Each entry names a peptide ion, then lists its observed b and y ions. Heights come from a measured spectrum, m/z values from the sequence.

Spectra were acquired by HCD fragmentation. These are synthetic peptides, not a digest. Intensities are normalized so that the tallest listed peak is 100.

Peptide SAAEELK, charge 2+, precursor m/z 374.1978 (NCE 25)
[147.113 5] [y(1)+] [159.076 32] [b(2)+] [230.114 3] [b(3)+] [260.197 12] [y(2)+] [295.163 2] [y(5)++] [330.682 3] [y(6)++] [359.156 1] [b(4)+] [389.239 6] [y(3)+]
[488.199 1] [b(5)+] [518.282 14] [y(4)+] [589.319 100] [y(5)+] [660.356 15] [y(6)+]

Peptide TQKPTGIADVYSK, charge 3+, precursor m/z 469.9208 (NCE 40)
[147.113 36] [y(1)+] [199.108 16] [y(3)++] [228.134 2] [b(4)++] [230.114 35] [b(2)+] [234.145 100] [y(2)+] [248.642 1] [y(4)++] [306.155 1] [y(5)++] [307.169 1] [b(6)++]
[358.208 4] [b(3)+] [397.208 75] [y(3)+] [398.216 13] [y(7)++] [455.261 3] [b(4)+] [456.743 1] [b(9)++] [477.251 2] [y(9)++] [496.277 35] [y(4)+] [525.777 3] [y(10)++]
[589.824 3] [y(11)++] [611.304 28] [y(5)+] [613.330 21] [b(6)+] [682.341 39] [y(6)+] [726.414 4] [b(7)+] [795.425 2] [y(7)+] [852.446 5] [y(8)+] [912.479 2] [b(9)+]
[953.494 3] [y(9)+] [1050.547 5] [y(10)+]

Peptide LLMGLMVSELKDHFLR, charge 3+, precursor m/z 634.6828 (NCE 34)
[175.119 25] [y(1)+] [227.175 72] [b(2)+] [358.216 5] [b(3)+] [415.237 5] [b(4)+] [435.271 10] [y(3)+] [572.330 51] [y(4)+] [572.809 26] [y(9)++] [622.343 31] [y(10)++]
[687.357 27] [y(5)+] [687.864 40] [y(11)++] [744.406 11] [y(12)++] [772.916 57] [y(13)++] [815.452 30] [y(6)+] [838.437 100] [y(14)++] [894.979 17] [y(15)++] [928.536 25] [y(7)+]
[1057.579 20] [y(8)+] [1144.611 67] [y(9)+] [1243.679 23] [y(10)+] [1374.720 10] [y(11)+]

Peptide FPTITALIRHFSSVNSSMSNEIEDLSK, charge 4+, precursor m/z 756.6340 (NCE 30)
[147.113 27] [y(1)+] [234.145 38] [y(2)+] [245.128 28] [b(2)+] [346.176 9] [b(3)+] [347.229 19] [y(3)+] [459.260 9] [b(4)+] [462.256 35] [y(4)+] [462.263 35] [b(12)+++]
[517.754 5] [y(9)++] [524.296 3] [b(14)+++] [560.308 3] [b(5)+] [562.310 27] [b(15)+++] [583.274 3] [y(10)++] [591.298 88] [y(5)+] [631.345 9] [b(6)+] [649.374 13] [b(11)++]
[692.890 13] [b(12)++] [704.383 100] [y(6)+] [736.406 24] [b(13)++] [774.051 19] [b(21)+++] [785.941 19] [b(14)++] [833.425 41] [y(7)+] [842.962 41] [b(15)++] [886.478 36] [b(16)++]
[929.994 39] [b(17)++] [947.468 53] [y(8)+] [995.514 18] [b(18)++] [1034.500 89] [y(9)+] [1039.030 13] [b(19)++] [1160.573 12] [b(21)++] [1165.541 27] [y(10)+] [1252.573 10] [y(11)+]

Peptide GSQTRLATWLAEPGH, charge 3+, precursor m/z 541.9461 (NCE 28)
[145.061 2] [b(2)+] [156.077 19] [y(1)+] [213.098 6] [y(2)+] [255.619 1] [y(5)++] [265.638 1] [b(5)++] [273.119 1] [b(3)+] [310.151 100] [y(3)+] [312.161 8] [y(6)++]
[322.180 1] [b(6)++] [357.698 2] [b(7)++] [374.167 1] [b(4)+] [405.201 4] [y(7)++] [408.222 3] [b(8)++] [439.194 10] [y(4)+] [455.725 1] [y(8)++] [501.262 9] [b(9)++]
[510.231 54] [y(5)+] [530.268 5] [b(5)+] [557.804 4] [b(10)++] [593.322 1] [b(11)++] [623.315 23] [y(6)+] [625.836 1] [y(11)++] [643.352 3] [b(6)+] [676.359 4] [y(12)++]
[714.389 10] [b(7)+] [740.389 3] [y(13)++] [809.394 5] [y(7)+] [815.437 20] [b(8)+] [910.442 2] [y(8)+] [981.479 1] [y(9)+] [1001.516 20] [b(9)+] [1114.600 2] [b(10)+]
[1185.637 1] [b(11)+]

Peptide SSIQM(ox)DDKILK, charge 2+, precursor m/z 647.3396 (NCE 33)
[147.113 100] [y(1)+] [175.071 42] [b(2)+] [260.197 82] [y(2)+] [288.155 14] [b(3)+] [373.281 24] [y(3)+] [416.214 16] [b(4)+] [439.736 4] [y(7)++] [461.203 2] [b(8)++]
[501.376 41] [y(4)+] [503.766 28] [y(8)++] [560.308 30] [y(9)++] [563.249 7] [b(5)+] [603.824 13] [y(10)++] [616.403 34] [y(5)+] [678.276 4] [b(6)+] [731.430 50] [y(6)+]
[793.303 13] [b(7)+] [878.465 75] [y(7)+] [921.398 18] [b(8)+] [1006.524 49] [y(8)+] [1034.482 31] [b(9)+] [1119.608 9] [y(9)+] [1147.566 10] [b(10)+]

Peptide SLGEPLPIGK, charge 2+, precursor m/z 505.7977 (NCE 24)
[147.113 1] [y(1)+] [201.123 48] [b(2)+] [204.134 4] [y(2)+] [258.145 15] [b(3)+] [312.708 6] [y(6)++] [317.218 1] [y(3)+] [377.229 1] [y(7)++] [387.187 24] [b(4)+]
[405.740 1] [y(8)++] [414.271 18] [y(4)+] [462.282 3] [y(9)++] [484.240 1] [b(5)+] [527.355 1] [y(5)+] [597.324 3] [b(6)+] [624.408 93] [y(6)+] [694.377 1] [b(7)+]
[753.451 5] [y(7)+] [807.461 1] [b(8)+] [810.472 100] [y(8)+] [864.483 1] [b(9)+] [923.556 1] [y(9)+]

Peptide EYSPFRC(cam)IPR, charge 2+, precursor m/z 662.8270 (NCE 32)
[175.119 21] [y(1)+] [272.172 23] [y(2)+] [293.113 15] [b(2)+] [351.197 1] [y(5)++] [380.145 4] [b(3)+] [385.256 6] [y(3)+] [470.703 1] [b(7)++] [473.258 15] [y(7)++]
[516.774 8] [y(8)++] [545.286 14] [y(4)+] [598.306 100] [y(9)++] [780.367 4] [b(6)+] [848.456 1] [y(6)+] [940.398 7] [b(7)+] [945.509 3] [y(7)+] [1032.541 2] [y(8)+]
[1053.482 20] [b(8)+] [1150.535 7] [b(9)+]

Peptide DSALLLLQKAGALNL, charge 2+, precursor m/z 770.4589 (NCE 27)
[132.102 4] [y(1)+] [203.066 3] [b(2)+] [246.145 56] [y(2)+] [274.103 47] [b(3)+] [359.229 12] [y(3)+] [387.187 100] [b(4)+] [430.266 4] [y(4)+] [487.287 5] [y(5)+]
[491.800 3] [b(9)++] [500.271 97] [b(5)+] [527.319 4] [b(10)++] [555.830 17] [b(11)++] [558.325 11] [y(6)+] [577.369 3] [y(11)++] [591.348 15] [b(12)++] [613.356 83] [b(6)+]
[633.911 2] [y(12)++] [647.890 5] [b(13)++] [686.420 47] [y(7)+] [704.912 3] [b(14)++] [726.440 33] [b(7)+] [814.478 55] [y(8)+] [854.498 11] [b(8)+] [927.562 77] [y(9)+]
[982.593 3] [b(9)+] [1040.646 64] [y(10)+] [1053.630 17] [b(10)+] [1110.652 13] [b(11)+] [1153.730 27] [y(11)+] [1181.689 22] [b(12)+] [1266.814 3] [y(12)+] [1294.773 10] [b(13)+]

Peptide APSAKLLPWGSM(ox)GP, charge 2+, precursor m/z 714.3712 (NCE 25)
[116.071 8] [y(1)+] [169.097 6] [b(2)+] [173.092 18] [y(2)+] [320.127 13] [y(3)+] [327.166 5] [b(4)+] [407.159 5] [y(4)+] [455.261 7] [b(5)+] [464.181 11] [y(5)+]
[568.345 14] [b(6)+] [628.329 12] [b(12)++] [650.260 5] [y(6)+] [656.840 14] [b(13)++] [678.853 10] [y(13)++] [681.429 94] [b(7)+] [747.313 100] [y(7)+] [778.482 5] [b(8)+]
[860.397 9] [y(8)+] [964.561 16] [b(9)+] [1021.583 13] [b(10)+] [1101.576 4] [y(10)+] [1255.650 9] [b(12)+] [1259.645 5] [y(12)+]

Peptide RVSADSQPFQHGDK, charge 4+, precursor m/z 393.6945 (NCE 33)
[147.113 27] [y(1)+] [228.614 2] [y(4)++] [256.177 15] [b(2)+] [262.140 8] [y(2)+] [265.140 1] [b(5)++] [276.805 6] [y(7)+++] [292.643 1] [y(5)++] [319.161 27] [y(3)+]
[343.209 36] [b(3)+] [366.177 9] [y(6)++] [414.246 56] [b(4)+] [414.704 54] [y(7)++] [421.212 1] [b(8)++] [456.220 40] [y(4)+] [522.249 2] [y(9)++] [529.273 100] [b(5)+]
[584.279 14] [y(5)+] [616.305 23] [b(6)+] [713.329 4] [b(13)++] [731.347 38] [y(6)+] [744.363 2] [b(7)+] [828.400 11] [y(7)+]

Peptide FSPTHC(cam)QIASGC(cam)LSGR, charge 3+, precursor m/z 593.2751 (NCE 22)
[175.119 1] [y(1)+] [232.140 2] [y(2)+] [235.108 23] [b(2)+] [296.647 3] [y(5)++] [319.172 8] [y(3)+] [325.158 1] [y(6)++] [368.674 7] [y(7)++] [404.193 9] [y(8)++]
[429.682 5] [b(7)++] [432.257 8] [y(4)+] [486.224 20] [b(8)++] [521.742 17] [b(9)++] [565.258 7] [b(10)++] [570.267 1] [b(5)+] [592.287 9] [y(5)+] [604.779 1] [y(11)++]
[649.309 19] [y(6)+] [673.309 2] [y(12)++] [673.784 5] [b(12)++] [723.832 2] [y(13)++] [730.326 3] [b(13)++] [736.341 47] [y(7)+] [772.359 100] [y(14)++] [807.378 33] [y(8)+]
[815.875 15] [y(15)++] [858.356 7] [b(7)+] [920.462 4] [y(9)+] [971.440 7] [b(8)+] [1042.477 6] [b(9)+]